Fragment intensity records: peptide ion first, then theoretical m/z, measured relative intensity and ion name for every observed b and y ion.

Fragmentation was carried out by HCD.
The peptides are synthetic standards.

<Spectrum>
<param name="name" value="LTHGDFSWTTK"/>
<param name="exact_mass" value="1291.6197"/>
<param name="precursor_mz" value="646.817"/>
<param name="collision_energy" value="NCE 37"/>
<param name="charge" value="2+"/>
<masses>147.113 215.139 248.160 349.208 352.198 409.219 524.246 535.287 539.751 590.275 622.320 671.315 758.347 769.388 884.415 941.436 944.426 1078.495</masses>
<heights>100 11 88 72 20 11 17 22 100 15 21 14 24 25 22 97 4 15</heights>
<assignment>"y1" "b2" "y2" "y3" "b3" "b4" "b5" "y4" "y9++" "y10++" "y5" "b6" "b7" "y6" "y7" "y8" "b8" "y9"</assignment>
</Spectrum>

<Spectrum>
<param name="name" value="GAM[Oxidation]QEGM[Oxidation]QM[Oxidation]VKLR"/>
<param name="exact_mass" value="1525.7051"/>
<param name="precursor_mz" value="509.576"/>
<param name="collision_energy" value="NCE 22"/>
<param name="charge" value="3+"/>
<masses>129.066 175.119 208.653 258.187 276.101 288.203 331.705 395.734 404.160 416.298 469.252 497.762 515.366 533.202 562.284 590.224 626.313 662.402 699.831 737.259 790.460 994.517</masses>
<heights>12 2 1 1 40 1 2 3 8 1 6 100 1 13 55 1 89 1 33 1 1 1</heights>
<assignment>"b2" "y1" "y3++" "y4++" "b3" "y2" "y5++" "y6++" "b4" "y3" "y7++" "y8++" "y4" "b5" "y9++" "b6" "y10++" "y5" "y11++" "b7" "y6" "y8"</assignment>
</Spectrum>

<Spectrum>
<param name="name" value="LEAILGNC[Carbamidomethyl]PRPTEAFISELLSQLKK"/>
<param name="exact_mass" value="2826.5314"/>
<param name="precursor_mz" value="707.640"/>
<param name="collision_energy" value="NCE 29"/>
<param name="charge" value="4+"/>
<masses>147.113 243.134 275.208 314.171 388.292 415.279 427.255 516.350 523.316 540.339 579.858 603.382 653.042 653.392 688.911 716.466 744.400 761.888 763.407 801.102 829.551 835.422 838.796 862.476 905.490 930.533 958.593 979.060 1045.625 1116.096 1144.607 1158.709 1201.149</masses>
<heights>12 100 4 73 2 1 23 3 9 4 7 16 2 6 2 15 6 3 65 78 7 3 24 72 12 3 5 5 21 3 11 4 9</heights>
<assignment>"y1" "b2" "y2" "b3" "y3" "y7++" "b4" "y4" "y9++" "b5" "y10++" "y5" "y17+++" "y11++" "y12++" "y6" "y19+++" "b14++" "y20+++" "y21+++" "y7" "b15++" "y22+++" "y23+++" "y24+++" "y16++" "y8" "y17++" "y9" "y19++" "y20++" "y10" "y21++"</assignment>
</Spectrum>

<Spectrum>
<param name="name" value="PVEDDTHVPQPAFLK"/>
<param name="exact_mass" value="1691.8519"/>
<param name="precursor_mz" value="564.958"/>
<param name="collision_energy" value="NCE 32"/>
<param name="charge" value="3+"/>
<masses>147.113 197.128 260.197 326.171 397.669 400.737 407.265 441.198 447.204 450.271 478.302 495.730 518.801 556.225 559.759 569.324 575.355 608.286 626.838 643.804 657.273 684.351 703.414 748.873 794.332 798.407 800.466 893.400 899.535 1036.594 1118.511</masses>
<heights>18 27 12 7 84 26 7 6 13 2 2 1 3 11 13 5 73 3 2 6 16 6 3 17 27 11 100 10 12 1 2</heights>
<assignment>"y1" "b2" "y2" "b3" "b7++" "y7++" "y3" "b4" "b8++" "y8++" "y4" "b9++" "y9++" "b5" "b10++" "y10++" "y5" "b11++" "y11++" "b12++" "b6" "y12++" "y6" "y13++" "b7" "y14++" "y7" "b8" "y8" "y9" "b10"</assignment>
</Spectrum>

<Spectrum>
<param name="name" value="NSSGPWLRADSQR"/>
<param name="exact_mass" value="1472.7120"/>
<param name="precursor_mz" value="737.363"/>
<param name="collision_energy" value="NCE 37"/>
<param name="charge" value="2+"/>
<masses>175.119 202.082 289.114 303.178 390.210 423.233 505.237 564.799 576.274 593.310 636.826 680.342 898.453 969.490 1084.517 1128.591 1171.549 1299.608</masses>
<heights>54 23 2 5 100 2 8 7 21 9 5 5 6 2 56 2 4 8</heights>
<assignment>"y1" "b2" "b3" "y2" "y3" "y7++" "y4" "y9++" "y5" "y10++" "y11++" "y12++" "b8" "b9" "b10" "y9" "b11" "b12"</assignment>
</Spectrum>

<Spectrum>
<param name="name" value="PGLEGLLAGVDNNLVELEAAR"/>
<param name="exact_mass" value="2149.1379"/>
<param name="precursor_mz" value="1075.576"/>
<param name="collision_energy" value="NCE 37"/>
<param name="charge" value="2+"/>
<masses>155.081 175.119 246.156 268.166 317.193 397.208 446.236 454.230 559.320 567.314 680.398 688.362 751.435 787.431 808.456 900.515 998.539 1014.558 1022.552 1128.601 1243.628 1342.696 1399.718 1470.755 1583.839 1696.923 1753.944 1882.987</masses>
<heights>72 31 7 61 35 49 13 38 37 38 11 24 5 21 3 16 3 14 3 70 40 18 98 100 51 7 18 3</heights>
<assignment>"b2" "y1" "y2" "b3" "y3" "b4" "y4" "b5" "y5" "b6" "b7" "y6" "b8" "y7" "b9" "y8" "y19++" "y9" "b11" "y10" "y11" "y12" "y13" "y14" "y15" "y16" "y17" "y18"</assignment>
</Spectrum>

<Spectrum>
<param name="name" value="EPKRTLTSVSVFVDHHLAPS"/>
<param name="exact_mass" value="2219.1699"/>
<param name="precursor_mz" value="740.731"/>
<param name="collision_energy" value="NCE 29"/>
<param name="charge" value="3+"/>
<masses>106.050 203.103 274.140 331.174 524.283 550.309 661.342 776.369 848.954 875.437 917.484 974.026 1009.545 1022.505 1121.574</masses>
<heights>3 100 11 9 4 4 6 5 4 6 12 10 46 13 7</heights>
<assignment>"y1" "y2" "y3" "y6++" "y5" "b10++" "y6" "y7" "b15++" "y8" "b16++" "b17++" "b18++" "y9" "y10"</assignment>
</Spectrum>

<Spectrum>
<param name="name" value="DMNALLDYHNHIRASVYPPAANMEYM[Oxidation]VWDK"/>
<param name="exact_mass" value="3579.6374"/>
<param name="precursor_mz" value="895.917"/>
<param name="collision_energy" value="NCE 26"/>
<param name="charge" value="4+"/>
<masses>147.113 247.075 262.140 361.118 432.155 448.219 547.287 559.238 616.260 671.992 694.323 760.372 784.350 822.066 857.386 865.746 876.418 925.952 986.429 1007.484 1117.469 1140.055 1175.573 1231.512 1232.595</masses>
<heights>18 6 18 10 13 31 21 6 7 10 13 6 18 8 28 7 14 18 31 100 11 12 13 9 18</heights>
<assignment>"y1" "b2" "y2" "b3" "b4" "y3" "y4" "y8++" "y9++" "b17+++" "y5" "b20+++" "y13++" "b22+++" "y6" "b23+++" "b15++" "b16++" "y7" "b17++" "y8" "b20++" "b21++" "y9" "b22++"</assignment>
</Spectrum>

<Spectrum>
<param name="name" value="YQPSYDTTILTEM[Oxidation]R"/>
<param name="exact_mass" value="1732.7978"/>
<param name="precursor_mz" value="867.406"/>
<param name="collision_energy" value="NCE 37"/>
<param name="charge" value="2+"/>
<masses>175.119 292.129 322.154 552.245 665.329 721.845 778.413 879.460 980.508 1095.535 1258.598 1345.630 1442.683</masses>
<heights>31 100 33 42 72 7 35 47 43 43 33 33 39</heights>
<assignment>"y1" "b2" "y2" "y4" "y5" "y12++" "y6" "y7" "y8" "y9" "y10" "y11" "y12"</assignment>
</Spectrum>

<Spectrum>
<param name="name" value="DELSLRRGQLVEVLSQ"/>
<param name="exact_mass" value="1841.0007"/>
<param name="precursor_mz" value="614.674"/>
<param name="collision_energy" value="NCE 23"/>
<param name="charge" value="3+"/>
<masses>147.076 234.108 245.077 347.193 446.261 575.304 634.359 698.881 742.931 748.415 799.473 804.957 848.473</masses>
<heights>27 40 1 2 1 1 1 8 1 27 1 100 59</heights>
<assignment>"y1" "y2" "b2" "y3" "y4" "y5" "b11++" "b12++" "y13++" "b13++" "y14++" "b14++" "b15++"</assignment>
</Spectrum>

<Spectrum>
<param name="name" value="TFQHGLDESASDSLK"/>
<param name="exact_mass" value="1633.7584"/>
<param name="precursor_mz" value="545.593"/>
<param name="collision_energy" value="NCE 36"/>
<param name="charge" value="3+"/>
<masses>147.113 249.123 257.624 260.197 275.148 286.135 310.666 342.677 347.229 354.182 377.182 400.190 462.256 464.712 476.217 508.228 514.241 549.288 571.262 620.325 629.799 684.346 707.357 767.363 799.373 836.400 928.416 951.427 1015.448 1064.511 1086.485 1121.532 1258.591</masses>
<heights>37 16 2 23 1 3 2 1 55 1 6 11 28 2 1 2 10 100 17 64 14 13 64 2 29 14 9 14 3 3 1 13 2</heights>
<assignment>"y1" "b2" "b4++" "y2" "y5++" "b5++" "y6++" "b6++" "y3" "y7++" "b3" "b7++" "y4" "b8++" "y9++" "b9++" "b4" "y5" "b5" "y6" "y12++" "b6" "y7" "y14++" "b7" "y8" "b8" "y9" "b9" "y10" "b10" "y11" "y12"</assignment>
</Spectrum>